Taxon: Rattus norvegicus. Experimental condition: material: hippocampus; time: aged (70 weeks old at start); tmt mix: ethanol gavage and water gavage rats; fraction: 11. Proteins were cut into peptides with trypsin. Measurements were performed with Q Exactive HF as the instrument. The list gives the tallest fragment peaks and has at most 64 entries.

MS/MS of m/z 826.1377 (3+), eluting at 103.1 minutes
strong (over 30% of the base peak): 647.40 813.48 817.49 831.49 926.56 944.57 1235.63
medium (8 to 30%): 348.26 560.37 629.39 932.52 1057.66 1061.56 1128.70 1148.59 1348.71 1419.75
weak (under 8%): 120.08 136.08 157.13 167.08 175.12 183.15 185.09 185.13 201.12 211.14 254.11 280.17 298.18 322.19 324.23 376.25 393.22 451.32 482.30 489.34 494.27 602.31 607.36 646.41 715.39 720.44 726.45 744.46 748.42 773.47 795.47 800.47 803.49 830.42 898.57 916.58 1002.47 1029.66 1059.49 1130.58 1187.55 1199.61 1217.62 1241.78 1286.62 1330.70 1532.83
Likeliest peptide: (tmtpro)-ALASPSLIALSSEDPILTAFR (0.99)
Modifications: a TMTpro tag on the N-terminus
Monoisotopic mass: 2475.3909 Da
Precursor error: +0.1 ppm
Bond coverage: 20 of 20
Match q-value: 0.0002
Protein: Transient receptor potential cation channel subfamily C member 5 (Trpc5, Q8VD38)
Organism: Rattus norvegicus
Neutral mass: 2475.391 Da
Explained peaks: 175.12 (y1), 322.19 (y2), 393.22 (y3), 494.27 (y4), 607.36 (y5), 720.44 (y6), 817.49 (y7), 932.52 (y8), 1061.56 (y9), 1148.59 (y10), 1235.63 (y11), 1348.71 (y12), 1419.75 (y13), 1532.83 (y14), 376.25 (b1), 489.34 (b2), 560.37 (b3), 647.40 (b4), 744.46 (b5), 831.49 (b6), 944.57 (b7), 1057.66 (b8), 1128.70 (b9), 1241.78 (b10), 800.47 (y7-17), 1130.58 (y10-18), 1217.62 (y11-18), 1330.70 (y12-18), 629.39 (b4-18), 726.45 (b5-18), 813.48 (b6-18), 926.56 (b7-18), 348.26 (a1), 803.49 (a6), 916.58 (a7), 1029.66 (a8), 157.13 (int LA-28), 167.08 (int SP-18), 183.15 (int PI-28), 185.09 (int SP), 185.13 (int LA), 201.12 (int SL), 211.14 (int PI), 280.17 (int PSL-18), 298.18 (int PSL), 324.23 (int PIL), 482.30 (int PSLIA), 120.08 (F immonium)